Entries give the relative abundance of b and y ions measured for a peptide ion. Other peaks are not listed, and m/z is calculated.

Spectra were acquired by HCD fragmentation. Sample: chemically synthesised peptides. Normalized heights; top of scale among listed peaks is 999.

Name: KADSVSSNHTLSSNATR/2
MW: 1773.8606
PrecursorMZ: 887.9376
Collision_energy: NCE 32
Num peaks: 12
175.12 185 y1
501.27 284 b5
635.31 399 y6
730.86 325 y14(2+)
748.39 281 y7
788.37 438 y15(2+)
823.89 202 y16(2+)
849.44 404 y8
1187.58 308 y11
1274.61 999 y12
1373.68 190 y13
1460.71 229 y14

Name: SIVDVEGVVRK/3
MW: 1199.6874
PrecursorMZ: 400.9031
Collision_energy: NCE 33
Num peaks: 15
147.11 75 y1
201.12 388 b2
279.69 40 y5(2+)
300.19 19 b3
303.21 53 y2
344.21 66 y6(2+)
393.75 125 y7(2+)
402.28 168 y3
415.22 37 b4
451.26 131 y8(2+)
500.79 81 y9(2+)
558.37 999 y5
687.41 963 y6
786.48 401 y7
901.51 462 y8

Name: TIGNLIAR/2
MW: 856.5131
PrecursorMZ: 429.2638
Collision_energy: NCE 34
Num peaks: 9
175.12 90 y1
215.14 76 b2
246.16 42 y2
272.16 9 b3
359.24 64 y3
472.32 48 y4
586.37 63 y5
643.39 999 y6
756.47 37 y7

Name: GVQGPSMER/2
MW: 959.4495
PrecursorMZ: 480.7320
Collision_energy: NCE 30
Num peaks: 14
157.10 207 b2
175.12 168 y1
285.16 107 b3
304.16 139 y2
310.15 167 y5(2+)
338.66 9 y6(2+)
342.18 51 b4
402.69 55 y7(2+)
435.20 107 y3
522.23 100 y4
619.29 526 y5
676.31 999 y6
786.35 41 b8
804.37 342 y7